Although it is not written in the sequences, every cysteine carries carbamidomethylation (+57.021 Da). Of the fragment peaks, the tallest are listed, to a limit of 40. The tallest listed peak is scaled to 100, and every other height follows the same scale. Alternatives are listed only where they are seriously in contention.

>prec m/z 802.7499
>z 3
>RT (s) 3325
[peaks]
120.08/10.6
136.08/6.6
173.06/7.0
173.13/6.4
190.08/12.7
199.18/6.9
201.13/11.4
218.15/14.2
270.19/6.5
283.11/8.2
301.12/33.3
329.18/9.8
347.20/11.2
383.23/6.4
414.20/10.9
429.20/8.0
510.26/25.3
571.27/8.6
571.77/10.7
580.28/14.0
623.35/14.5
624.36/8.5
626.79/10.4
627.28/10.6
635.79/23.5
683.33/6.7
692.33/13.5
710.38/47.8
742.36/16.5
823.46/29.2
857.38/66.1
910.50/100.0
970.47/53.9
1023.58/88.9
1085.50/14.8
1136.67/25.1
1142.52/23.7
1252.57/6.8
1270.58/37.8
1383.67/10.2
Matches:
  LRDQNDDLN[Deamidated]GQILSLSLYEAK (confidence 0.99)
Modifications: deamidation on N9 | Formula: C103H168N28O38 | Precursor error: +8.5 ppm | Matched intensity: 91% | Bond coverage: 15 of 20 | Residues the ladder does not order: L1-R2, D3-D6, A20-K21
Labelled peaks:
y8: 910.50
y9: 1023.58
b7: 857.38
b8: 970.47
y6: 710.38
b11: 1270.58
int(N[Deamidated]GQ): 301.12
y7: 823.46
y4: 510.26
y10: 1136.67
b10: 1142.52
b11^2+: 635.79
b6: 742.36
b9: 1085.50
y5: 623.35
y2: 218.15
b12^2+: 692.33
y2-NH3: 201.13
y3: 347.20
int(LN[Deamidated]GQ): 414.20
b10^2+: 571.77
b11-NH3^2+: 627.28
b11-H2O^2+: 626.79
b12: 1383.67
y3-H2O: 329.18
y11-NH3^2+: 624.36
b7^2+: 429.20
int(N[Deamidated]G): 173.06
b11-H2O: 1252.57
b12-H2O^2+: 683.33
Imm-Y: 136.08
b2: 270.19

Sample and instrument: Sampled organism(s): Homo sapiens. Protease for the digest: trypsin. Tandem mass spectra were obtained by HCD.